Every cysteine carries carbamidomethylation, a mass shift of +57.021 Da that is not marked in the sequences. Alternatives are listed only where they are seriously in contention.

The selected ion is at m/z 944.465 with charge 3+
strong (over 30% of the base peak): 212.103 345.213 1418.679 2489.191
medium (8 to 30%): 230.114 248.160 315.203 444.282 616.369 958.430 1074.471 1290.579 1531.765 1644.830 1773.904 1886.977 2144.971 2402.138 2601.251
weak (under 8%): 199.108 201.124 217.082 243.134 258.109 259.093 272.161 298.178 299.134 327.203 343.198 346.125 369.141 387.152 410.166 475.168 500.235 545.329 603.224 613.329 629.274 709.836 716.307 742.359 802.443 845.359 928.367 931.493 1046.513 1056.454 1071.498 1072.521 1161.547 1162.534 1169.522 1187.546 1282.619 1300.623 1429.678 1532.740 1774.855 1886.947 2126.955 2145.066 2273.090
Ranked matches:
1) ASALSEEEQIELIKEDDEWATVPTK - 0.99
Mods: none | Elemental formula: C123H195N29O47 | Matched intensity: 79% | Cleavages seen: 19 of 24 | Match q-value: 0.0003 | Observed mass: 2830.373 Da | Order not fixed by the main ion series: A1-A3, E7-Q9, T24-K25
Interpreted peaks: 199.108: int PT | 201.124: int LS | 212.103: b3-H2O | 217.082: int SE | 230.114: b3 | 243.134: int IE | 248.160: y2 | 258.109: int EQ | 259.093: int EE | 272.161: int SAL | 298.178: int TVP | 315.203: a4 | 327.203: y3-H2O | 343.198: b4 | 345.213: y3 | 346.125: int SEE | 369.141: int EEQ-H2O | 387.152: int EEQ | 444.282: y4 | 475.168: int SEEE | 500.235: int EEQI | 545.329: y5 | 616.369: y6 | 709.836: y12²⁺ | 802.443: y7 | 931.493: y8 | 1046.513: y9 | 1161.547: y10 | 1169.522: b11-H2O | 1187.546: b11 | 1282.619: b12-H2O | 1290.579: y11 | 1300.623: b12 | 1418.679: y12 | 1531.765: y13 | 1644.830: y14 | 1773.904: y15 | 1886.977: y16 | 2273.090: y19 | 2402.138: y20 | 2489.191: y21

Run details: Organism of origin: Verticillium dahliae JR2. Recorded for this sample: strain: JR2; material: mycelium; medium: potato dextrose medium; time: 72 h growth; extract: GFP-Trap affinity pull-down. The peptides come from proteins digested with trypsin. MS instrument: Q Exactive HF. Note that fragments of known charge are reported as if singly charged.